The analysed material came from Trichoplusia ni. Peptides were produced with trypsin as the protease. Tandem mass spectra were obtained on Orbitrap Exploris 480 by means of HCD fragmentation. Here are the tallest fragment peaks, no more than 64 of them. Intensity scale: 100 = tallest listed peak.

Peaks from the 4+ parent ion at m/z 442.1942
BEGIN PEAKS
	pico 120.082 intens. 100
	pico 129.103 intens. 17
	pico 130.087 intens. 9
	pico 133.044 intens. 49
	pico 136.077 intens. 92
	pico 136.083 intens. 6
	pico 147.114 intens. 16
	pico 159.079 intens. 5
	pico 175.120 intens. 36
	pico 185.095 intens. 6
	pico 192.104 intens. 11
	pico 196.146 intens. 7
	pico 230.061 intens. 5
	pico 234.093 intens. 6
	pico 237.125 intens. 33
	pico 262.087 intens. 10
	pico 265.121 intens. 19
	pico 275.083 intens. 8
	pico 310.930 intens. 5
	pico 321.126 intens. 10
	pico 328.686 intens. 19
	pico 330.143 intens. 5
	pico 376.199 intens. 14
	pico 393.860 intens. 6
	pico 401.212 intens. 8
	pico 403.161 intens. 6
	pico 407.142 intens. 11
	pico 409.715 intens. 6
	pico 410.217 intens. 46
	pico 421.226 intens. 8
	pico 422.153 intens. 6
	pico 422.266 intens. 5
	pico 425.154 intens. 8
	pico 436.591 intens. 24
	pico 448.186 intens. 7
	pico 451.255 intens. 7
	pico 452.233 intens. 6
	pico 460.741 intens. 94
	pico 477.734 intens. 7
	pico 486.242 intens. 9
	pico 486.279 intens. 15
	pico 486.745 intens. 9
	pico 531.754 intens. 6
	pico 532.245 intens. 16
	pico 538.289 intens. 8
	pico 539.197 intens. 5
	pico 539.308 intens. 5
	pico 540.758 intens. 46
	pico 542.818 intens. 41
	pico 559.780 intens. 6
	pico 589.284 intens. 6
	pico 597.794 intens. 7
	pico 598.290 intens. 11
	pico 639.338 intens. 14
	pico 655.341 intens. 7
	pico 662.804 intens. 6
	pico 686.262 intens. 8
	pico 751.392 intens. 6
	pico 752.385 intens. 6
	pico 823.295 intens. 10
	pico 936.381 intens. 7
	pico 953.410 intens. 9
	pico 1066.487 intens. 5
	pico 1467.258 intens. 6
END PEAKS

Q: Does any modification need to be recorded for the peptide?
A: Yes, list carbamidomethylation on C3 and carbamidomethylation on C6.

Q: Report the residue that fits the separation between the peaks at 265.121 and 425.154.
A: Here the gap is 160.033, a match for cysteine (C) with carbamidomethylation with its residue mass of 160.031.

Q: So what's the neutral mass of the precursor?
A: 1764.748 Da, which is the difference m/z − 1.00728 multiplied by 4.

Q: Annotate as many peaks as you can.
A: imm. F at 120.082, imm. C(cam) at 133.044, imm. Y at 136.077, y1 at 175.120, int. TC(cam)-CO at 234.093, a2 at 237.125, int. TC(cam) at 262.087, b2 at 265.121, int. C(cam)N at 275.083, y5(2+) at 328.686, y6-H2O(2+) at 401.212, b3-H2O at 407.142, y6(2+) at 410.217, int. C(cam)NF at 422.153, b3 at 425.154, y3-NH3 at 451.255, y7-NH3(2+) at 452.233, y7(2+) at 460.741, y8-H2O(2+) at 531.754, y8-NH3(2+) at 532.245, y4-NH3 at 538.289, b4 at 539.197, y8(2+) at 540.758, y5-NH3 at 639.338, y10-NH3(2+) at 662.804, b5 at 686.262

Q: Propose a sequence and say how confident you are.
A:
1. YTC(cam)NFC(cam)TYTSHRR 99%

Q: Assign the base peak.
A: The peak at m/z 120.082 is imm. F: the immonium ion of phenylalanine.

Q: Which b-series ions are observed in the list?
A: b2, b3, b4 and b5.

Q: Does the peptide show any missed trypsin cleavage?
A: Yes; the enzyme missed 1, after R12.

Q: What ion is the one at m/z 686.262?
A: m/z 686.262 is due to b5, that is, the first 5 residues (YTCNF), charge 1+.